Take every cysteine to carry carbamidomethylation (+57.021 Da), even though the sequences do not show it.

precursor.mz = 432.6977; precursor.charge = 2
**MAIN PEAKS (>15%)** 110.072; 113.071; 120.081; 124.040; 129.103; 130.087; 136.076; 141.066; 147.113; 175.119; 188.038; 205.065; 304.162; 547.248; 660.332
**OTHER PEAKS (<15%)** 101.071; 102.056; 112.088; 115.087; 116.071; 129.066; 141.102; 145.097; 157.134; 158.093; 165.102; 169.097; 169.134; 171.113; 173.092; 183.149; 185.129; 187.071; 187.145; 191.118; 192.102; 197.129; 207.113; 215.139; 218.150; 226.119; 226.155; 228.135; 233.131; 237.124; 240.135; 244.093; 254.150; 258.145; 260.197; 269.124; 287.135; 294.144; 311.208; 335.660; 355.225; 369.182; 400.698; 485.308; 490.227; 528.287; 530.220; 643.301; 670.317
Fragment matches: 175.12 -> y1; 304.16 -> y2; 490.23 -> y4; 547.25 -> y5; 660.33 -> y6; 205.07 -> b2; 158.09 -> y1-NH3; 287.14 -> y2-NH3; 530.22 -> y5-NH3; 643.30 -> y6-NH3; 141.07 -> b2-CH4SO; 254.15 -> b3-CH4SO; 400.70 -> precursor-CH4SO²⁺; 228.14 -> internal-LGG; 244.09 -> internal-GGE; 102.06 -> Imm-E; 112.09 -> Imm-R-NH3
Putative peptide: GM[Oxidation]LGGEER (0.99)
Modifications: oxidation on M2; Error: +0.2 ppm; Intensity explained: 40%; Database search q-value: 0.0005; Taxon: Neurospora crassa; Precursor neutral mass: 863.381 Da

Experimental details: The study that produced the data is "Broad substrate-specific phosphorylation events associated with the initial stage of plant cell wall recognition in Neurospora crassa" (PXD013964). The sample originates from Neurospora crassa. Experimental condition: strain: FGSC 2489; genotype: wild type; medium: Vogel's salts, pre-grown on 2% sucrose; treatment: D-galacturonic acid + L-rhamnose; dose: 1 mM each; time: 2 minute. Peptides were generated by digestion with trypsin. Instrument = Q Exactive.